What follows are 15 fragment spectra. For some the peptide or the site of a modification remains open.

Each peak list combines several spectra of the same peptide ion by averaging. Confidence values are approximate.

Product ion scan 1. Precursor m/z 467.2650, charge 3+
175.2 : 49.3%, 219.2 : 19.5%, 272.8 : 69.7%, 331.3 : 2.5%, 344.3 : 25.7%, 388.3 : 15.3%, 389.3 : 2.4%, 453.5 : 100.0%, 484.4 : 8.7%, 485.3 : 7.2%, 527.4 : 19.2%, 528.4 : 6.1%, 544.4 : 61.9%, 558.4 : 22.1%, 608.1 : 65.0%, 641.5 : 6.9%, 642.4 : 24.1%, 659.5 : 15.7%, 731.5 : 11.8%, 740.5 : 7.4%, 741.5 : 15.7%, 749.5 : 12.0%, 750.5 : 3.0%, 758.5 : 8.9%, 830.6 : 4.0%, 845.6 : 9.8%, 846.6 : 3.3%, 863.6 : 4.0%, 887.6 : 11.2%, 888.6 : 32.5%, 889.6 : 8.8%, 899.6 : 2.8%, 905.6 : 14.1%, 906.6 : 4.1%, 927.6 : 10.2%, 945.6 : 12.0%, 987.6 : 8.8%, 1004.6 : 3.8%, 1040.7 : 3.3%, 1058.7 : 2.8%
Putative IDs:
1) GQLPVFVDGGVRR [0.99]
Assigned peaks: 175.2: y1 | 331.3: y2 | 544.4: y5 | 272.8: y5++ | 659.5: y6 | 758.5: y7 | 905.6: y8 | 453.5: y8++ | 1004.6: y9 | 608.1: y11++ | 642.4: b6 | 741.5: b7 | 527.4: y5-NH3 | 641.5: y6-H2O | 740.5: y7-H2O | 887.6: y8-H2O | 888.6: y8-NH3 | 987.6: y9-NH3 | 528.4: y5-NH3 M+1 | 889.6: y8-NH3 M+1 | 906.6: y8 M+1

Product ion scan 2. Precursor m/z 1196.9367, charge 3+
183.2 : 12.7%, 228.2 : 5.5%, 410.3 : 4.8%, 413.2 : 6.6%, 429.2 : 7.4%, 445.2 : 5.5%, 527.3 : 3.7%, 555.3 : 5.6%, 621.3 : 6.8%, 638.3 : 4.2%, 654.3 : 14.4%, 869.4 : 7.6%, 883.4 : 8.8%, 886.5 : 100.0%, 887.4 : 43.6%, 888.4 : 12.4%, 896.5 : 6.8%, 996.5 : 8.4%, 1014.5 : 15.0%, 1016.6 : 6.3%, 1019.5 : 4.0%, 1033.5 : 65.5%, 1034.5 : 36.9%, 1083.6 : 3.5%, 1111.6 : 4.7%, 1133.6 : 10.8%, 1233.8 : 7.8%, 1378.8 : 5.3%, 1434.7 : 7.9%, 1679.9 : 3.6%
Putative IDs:
1) IDELDISDLPIINTDLETGSGSGTVFPPAVEAFR [0.60]
2) anything else [0.40]
Assigned peaks: 621.3: y5 | 886.5: y8 | 1033.5: y9 | 1233.8: y11 | 1679.9: y17 | 1014.5: b9 | 1111.6: b10 | 869.4: y8-NH3 | 1016.6: y9-NH3 | 883.4: b8-H2O | 996.5: b9-H2O | 1083.6: a10 | 887.4: y8 M+1

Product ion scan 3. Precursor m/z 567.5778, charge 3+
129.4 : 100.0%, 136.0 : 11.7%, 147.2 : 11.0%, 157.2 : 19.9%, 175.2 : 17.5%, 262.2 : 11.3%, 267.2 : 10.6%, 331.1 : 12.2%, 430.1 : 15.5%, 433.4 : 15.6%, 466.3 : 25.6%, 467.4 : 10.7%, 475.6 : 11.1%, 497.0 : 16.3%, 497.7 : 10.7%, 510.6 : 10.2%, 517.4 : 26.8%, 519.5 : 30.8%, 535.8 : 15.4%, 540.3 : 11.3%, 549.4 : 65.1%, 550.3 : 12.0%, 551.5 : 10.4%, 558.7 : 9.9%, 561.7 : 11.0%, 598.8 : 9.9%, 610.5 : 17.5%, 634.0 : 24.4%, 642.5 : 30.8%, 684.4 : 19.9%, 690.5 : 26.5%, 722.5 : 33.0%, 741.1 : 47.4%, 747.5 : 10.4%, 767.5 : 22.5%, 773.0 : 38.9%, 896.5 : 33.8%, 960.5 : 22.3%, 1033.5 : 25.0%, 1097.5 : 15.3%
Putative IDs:
1) GVTC[Carbamidomethyl]SVHEM[Oxidation]SMYQR [0.90]
2) GVTC[Carbamidomethyl]SVHEMSM[Oxidation]YQR [0.10]
The site of the modification is ambiguous.
Assigned peaks (first sequence): 175.2: y1 | 466.3: y3 | 684.4: y5 | 960.5: y7 | 1097.5: y8 | 549.4: y8++ | 598.8: y9++ | 642.5: y10++ | 722.5: y11++ | 773.0: y12++ | 157.2: b2 | 540.3: y8-H2O++ | 561.7: parent-H2O+++ | 136.0: Imm-Y | 467.4: y3 M+1

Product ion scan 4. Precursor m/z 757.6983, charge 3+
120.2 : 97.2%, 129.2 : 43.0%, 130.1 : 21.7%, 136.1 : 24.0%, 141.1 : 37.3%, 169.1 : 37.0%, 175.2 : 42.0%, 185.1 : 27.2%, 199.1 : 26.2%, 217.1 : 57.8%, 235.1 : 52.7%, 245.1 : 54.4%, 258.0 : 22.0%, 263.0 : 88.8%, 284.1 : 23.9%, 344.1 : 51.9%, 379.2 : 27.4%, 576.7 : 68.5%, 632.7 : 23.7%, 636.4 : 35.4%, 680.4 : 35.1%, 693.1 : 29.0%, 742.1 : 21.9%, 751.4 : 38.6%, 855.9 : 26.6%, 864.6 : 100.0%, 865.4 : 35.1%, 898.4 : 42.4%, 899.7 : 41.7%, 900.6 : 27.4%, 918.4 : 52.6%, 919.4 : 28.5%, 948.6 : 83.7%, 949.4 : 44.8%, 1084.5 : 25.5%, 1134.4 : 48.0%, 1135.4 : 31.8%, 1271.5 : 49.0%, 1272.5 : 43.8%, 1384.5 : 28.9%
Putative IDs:
1) FDLPAPFVLHTDC[Carbamidomethyl]PHYWR [0.99]
Assigned peaks: 175.2: y1 | 918.4: y6 | 1134.4: y8 | 1271.5: y9 | 636.4: y9++ | 1384.5: y10 | 693.1: y10++ | 742.1: y11++ | 864.6: y13++ | 576.7: y13+++ | 899.7: y14++ | 948.6: y15++ | 632.7: y15+++ | 263.0: b2 | 344.1: y2-NH3 | 235.1: a2 | 855.9: y13-NH3++ or y13-H2O++ | 136.1: Imm-Y | 919.4: y6 M+1 | 1135.4: y8 M+1 | 1272.5: y9 M+1

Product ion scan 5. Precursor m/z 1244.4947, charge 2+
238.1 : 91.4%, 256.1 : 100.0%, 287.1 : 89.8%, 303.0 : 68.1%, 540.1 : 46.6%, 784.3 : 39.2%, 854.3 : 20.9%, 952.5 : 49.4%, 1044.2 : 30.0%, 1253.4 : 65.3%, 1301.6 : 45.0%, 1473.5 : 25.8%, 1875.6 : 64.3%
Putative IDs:
1) GGGDYYGGGSSGGYGGGGHGGAGAPSAWD [0.60]
2) anything else [0.40]
Assigned peaks: 1253.4: y15 | 1473.5: y17 | 1875.6: y23 | 287.1: b4 | 784.3: b9 | 303.0: y2-NH3 | 854.3: b10-NH3 | 1044.2: a13

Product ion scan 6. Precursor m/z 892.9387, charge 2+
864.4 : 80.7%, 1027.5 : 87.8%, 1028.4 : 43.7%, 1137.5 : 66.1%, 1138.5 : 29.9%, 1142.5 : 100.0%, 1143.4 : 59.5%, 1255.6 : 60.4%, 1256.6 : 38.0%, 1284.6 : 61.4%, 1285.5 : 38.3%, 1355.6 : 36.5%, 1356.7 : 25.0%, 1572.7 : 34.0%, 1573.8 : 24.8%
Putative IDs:
1) IVTSEIDYGLNEEFR [0.90]
Assigned peaks: 864.4: y7 | 1027.5: y8 | 1142.5: y9 | 1255.6: y10 | 1572.7: y13 | 1028.4: y8 M+1 | 1143.4: y9 M+1 | 1256.6: y10 M+1 | 1573.8: y13 M+1

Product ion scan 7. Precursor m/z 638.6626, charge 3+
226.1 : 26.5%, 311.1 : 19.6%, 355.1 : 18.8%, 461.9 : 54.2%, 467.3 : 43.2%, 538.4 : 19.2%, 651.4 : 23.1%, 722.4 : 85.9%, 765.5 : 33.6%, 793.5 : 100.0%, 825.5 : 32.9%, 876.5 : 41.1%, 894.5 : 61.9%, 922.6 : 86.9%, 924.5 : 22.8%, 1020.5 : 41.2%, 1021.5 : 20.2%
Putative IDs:
1) KGPALPSAATPSAPS[Phospho]PEKK [0.85]
2) KGPALPSAATPS[Phospho]APSPEKK [0.05]
The site of the modification is ambiguous.
Assigned peaks (first sequence): 765.5: y6 | 1020.5: y9 | 467.3: b5 | 651.4: b7 | 722.4: b8 | 793.5: b9 | 894.5: b10 | 825.5: y8-H3PO4 | 922.6: y9-H3PO4 | 461.9: y9-H3PO4++ | 1021.5: y9 M+1

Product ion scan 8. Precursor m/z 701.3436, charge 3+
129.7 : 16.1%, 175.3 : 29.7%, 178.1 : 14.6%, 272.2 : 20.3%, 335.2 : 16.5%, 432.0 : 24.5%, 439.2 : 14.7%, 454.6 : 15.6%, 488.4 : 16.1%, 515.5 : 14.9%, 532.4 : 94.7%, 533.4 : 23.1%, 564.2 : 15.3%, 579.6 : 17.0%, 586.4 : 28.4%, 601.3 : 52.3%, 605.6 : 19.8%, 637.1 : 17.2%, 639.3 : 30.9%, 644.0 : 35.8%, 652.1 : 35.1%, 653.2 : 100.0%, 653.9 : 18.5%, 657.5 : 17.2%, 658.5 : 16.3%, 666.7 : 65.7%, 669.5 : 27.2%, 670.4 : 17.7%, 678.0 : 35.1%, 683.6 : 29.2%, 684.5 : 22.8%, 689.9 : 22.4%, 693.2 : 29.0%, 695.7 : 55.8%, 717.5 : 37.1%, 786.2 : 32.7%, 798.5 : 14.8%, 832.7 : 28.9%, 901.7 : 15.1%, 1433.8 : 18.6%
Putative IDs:
1) GEDHARPVLGGSQEHPYPR [0.99]
Assigned peaks: 175.3: y1 | 272.2: y2 | 532.4: y4 | 669.5: y5 | 335.2: y5++ | 798.5: y6 | 564.2: y10++ | 832.7: y15++ | 601.3: y16+++ | 439.2: b4 | 432.0: b8++ | 488.4: b9++ | 653.2: b13++ | 1433.8: b14 | 717.5: b14++ | 786.2: b15++ | 695.7: parent-H2O+++ | 533.4: y4 M+1

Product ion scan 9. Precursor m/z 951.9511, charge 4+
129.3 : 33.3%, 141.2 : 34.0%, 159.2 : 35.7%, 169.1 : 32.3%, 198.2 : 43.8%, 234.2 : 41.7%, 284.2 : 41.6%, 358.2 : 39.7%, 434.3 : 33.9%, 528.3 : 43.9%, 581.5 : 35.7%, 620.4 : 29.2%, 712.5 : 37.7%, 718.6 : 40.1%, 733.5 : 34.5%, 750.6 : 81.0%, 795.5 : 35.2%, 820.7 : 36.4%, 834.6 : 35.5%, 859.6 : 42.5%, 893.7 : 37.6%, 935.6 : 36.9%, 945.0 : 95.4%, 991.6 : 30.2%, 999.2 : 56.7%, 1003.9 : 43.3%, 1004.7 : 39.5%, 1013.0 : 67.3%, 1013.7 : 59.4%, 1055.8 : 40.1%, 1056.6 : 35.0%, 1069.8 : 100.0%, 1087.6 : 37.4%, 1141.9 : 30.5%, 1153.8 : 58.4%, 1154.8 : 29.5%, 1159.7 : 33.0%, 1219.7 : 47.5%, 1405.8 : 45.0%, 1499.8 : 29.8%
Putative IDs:
1) GSAAAIVDHAYYWPHFTHIPAPADEDIM[Oxidation]MFTVSK [0.75]
2) GSAAAIVDHAYYWPHFTHIPAPADEDIMM[Oxidation]FTVSK [0.10]
The site of the modification is ambiguous.
Assigned peaks (first sequence): 234.2: y2 | 434.3: y4 | 581.5: y5 | 712.5: y6 | 859.6: y7 | 1087.6: y9 | 1499.8: y13 | 750.6: y13++ | 834.6: y15++ | 358.2: b5 | 1219.7: b12 | 1405.8: b13 | 820.7: b15++ | 1013.0: b18++ | 1069.8: b19++ | 1153.8: b21++ | 198.2: b3-H2O | 935.6: b17-H2O++ | 159.2: Imm-W

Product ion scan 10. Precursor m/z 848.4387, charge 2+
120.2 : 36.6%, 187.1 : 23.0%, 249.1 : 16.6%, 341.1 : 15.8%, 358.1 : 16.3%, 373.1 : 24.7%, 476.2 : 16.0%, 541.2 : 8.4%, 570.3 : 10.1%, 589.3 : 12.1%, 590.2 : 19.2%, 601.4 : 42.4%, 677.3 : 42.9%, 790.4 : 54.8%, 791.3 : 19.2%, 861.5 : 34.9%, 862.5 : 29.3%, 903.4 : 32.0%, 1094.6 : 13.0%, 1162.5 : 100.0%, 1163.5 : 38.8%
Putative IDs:
1) GISIYTGTIISDWGGR [0.90]
Assigned peaks: 590.2: y5 | 677.3: y6 | 790.4: y7 | 903.4: y8 | 1162.5: y11 | 791.3: y7 M+1 | 1163.5: y11 M+1

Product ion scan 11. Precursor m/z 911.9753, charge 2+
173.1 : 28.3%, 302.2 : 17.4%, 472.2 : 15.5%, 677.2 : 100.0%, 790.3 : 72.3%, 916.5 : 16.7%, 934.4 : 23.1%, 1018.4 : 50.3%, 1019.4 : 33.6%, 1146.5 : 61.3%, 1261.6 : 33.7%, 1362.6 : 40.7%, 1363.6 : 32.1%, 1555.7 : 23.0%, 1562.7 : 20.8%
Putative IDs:
1) FLSLTDKEVLGEGDTAK [0.99]
Assigned peaks: 790.3: y8 | 1018.4: y10 | 1146.5: y11 | 1261.6: y12 | 1362.6: y13 | 1562.7: y15 | 934.4: b8 | 302.2: y3-NH3 | 916.5: b8-H2O | 677.2: y7 or b6 | 1019.4: y10 M+1 | 1363.6: y13 M+1

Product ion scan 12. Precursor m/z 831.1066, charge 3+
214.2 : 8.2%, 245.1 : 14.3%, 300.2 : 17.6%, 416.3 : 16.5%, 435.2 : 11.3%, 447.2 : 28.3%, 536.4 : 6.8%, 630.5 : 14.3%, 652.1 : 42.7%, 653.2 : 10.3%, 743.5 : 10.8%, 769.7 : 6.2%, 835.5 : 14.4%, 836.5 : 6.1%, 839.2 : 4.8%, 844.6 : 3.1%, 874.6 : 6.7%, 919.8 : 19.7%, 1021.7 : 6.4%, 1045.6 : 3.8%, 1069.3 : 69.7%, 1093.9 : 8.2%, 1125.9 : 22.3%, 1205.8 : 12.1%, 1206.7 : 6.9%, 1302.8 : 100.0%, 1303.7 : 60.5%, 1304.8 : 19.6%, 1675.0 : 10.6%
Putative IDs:
1) IQLPSDYPFKPPSFMLLTPSGR [0.99]
Assigned peaks: 416.3: y4 | 630.5: y6 | 743.5: y7 | 874.6: y8 | 1021.7: y9 | 1205.8: y11 | 1302.8: y12 | 652.1: y12++ | 1675.0: y15 | 919.8: y16++ | 1069.3: y19++ | 1125.9: y20++ | 214.2: a2 or y2-H2O | 1206.7: y11 M+1 | 1303.7: y12 M+1

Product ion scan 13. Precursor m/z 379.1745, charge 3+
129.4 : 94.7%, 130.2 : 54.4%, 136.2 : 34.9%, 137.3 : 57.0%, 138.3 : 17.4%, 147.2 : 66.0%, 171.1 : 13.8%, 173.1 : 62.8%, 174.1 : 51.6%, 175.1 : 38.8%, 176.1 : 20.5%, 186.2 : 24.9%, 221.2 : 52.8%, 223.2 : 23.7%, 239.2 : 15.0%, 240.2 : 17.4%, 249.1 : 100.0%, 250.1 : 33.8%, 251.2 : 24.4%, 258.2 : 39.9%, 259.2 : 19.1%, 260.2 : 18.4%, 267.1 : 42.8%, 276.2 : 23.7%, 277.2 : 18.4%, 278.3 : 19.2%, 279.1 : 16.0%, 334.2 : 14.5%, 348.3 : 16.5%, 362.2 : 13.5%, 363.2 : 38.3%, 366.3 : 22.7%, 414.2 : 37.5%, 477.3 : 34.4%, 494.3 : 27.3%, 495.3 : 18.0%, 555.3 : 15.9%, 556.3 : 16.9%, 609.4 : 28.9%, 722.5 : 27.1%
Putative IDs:
1) FEHIDMSEK [0.99]
Assigned peaks: 147.2: y1 | 276.2: y2 | 363.2: y3 | 494.3: y4 | 609.4: y5 | 722.5: y6 | 414.2: b3 | 249.1: a2

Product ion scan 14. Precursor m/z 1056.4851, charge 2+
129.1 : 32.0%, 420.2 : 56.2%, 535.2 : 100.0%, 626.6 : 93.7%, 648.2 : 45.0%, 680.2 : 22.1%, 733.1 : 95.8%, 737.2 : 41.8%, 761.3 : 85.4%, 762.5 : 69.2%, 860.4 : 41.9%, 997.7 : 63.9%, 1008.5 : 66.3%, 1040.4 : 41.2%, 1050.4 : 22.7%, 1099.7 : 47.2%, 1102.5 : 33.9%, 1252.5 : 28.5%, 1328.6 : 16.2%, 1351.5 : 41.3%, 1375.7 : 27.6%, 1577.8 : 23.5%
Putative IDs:
1) GPDDSHQYNTHVLIDDTGK [0.90]
Assigned peaks: 420.2: y4 | 535.2: y5 | 648.2: y6 | 761.3: y7 | 860.4: y8 | 997.7: y9 | 1375.7: y12 | 737.2: b7 | 1252.5: b11 | 1351.5: b12 | 733.1: b13++ | 1577.8: b14 | 129.1: y1-H2O

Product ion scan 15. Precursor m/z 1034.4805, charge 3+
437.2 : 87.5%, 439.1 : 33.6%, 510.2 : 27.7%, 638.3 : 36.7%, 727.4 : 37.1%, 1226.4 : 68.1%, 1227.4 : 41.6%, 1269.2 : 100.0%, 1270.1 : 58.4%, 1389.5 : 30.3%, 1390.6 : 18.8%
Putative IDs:
1) IDHAKPLVISHNGASGDYPDC[Carbamidomethyl]TDQAYEK [0.90]
Assigned peaks: 439.1: y3 | 510.2: y4 | 638.3: y5 | 1226.4: y10 | 1389.5: y11 | 1269.2: y23++ | 437.2: b4 | 727.4: b14++ | 1227.4: y10 M+1 | 1390.6: y11 M+1

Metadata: Derived from Zea mays. For these spectra the fragmentation method was HCD. Fragment m/z values are accurate only to about 0.5.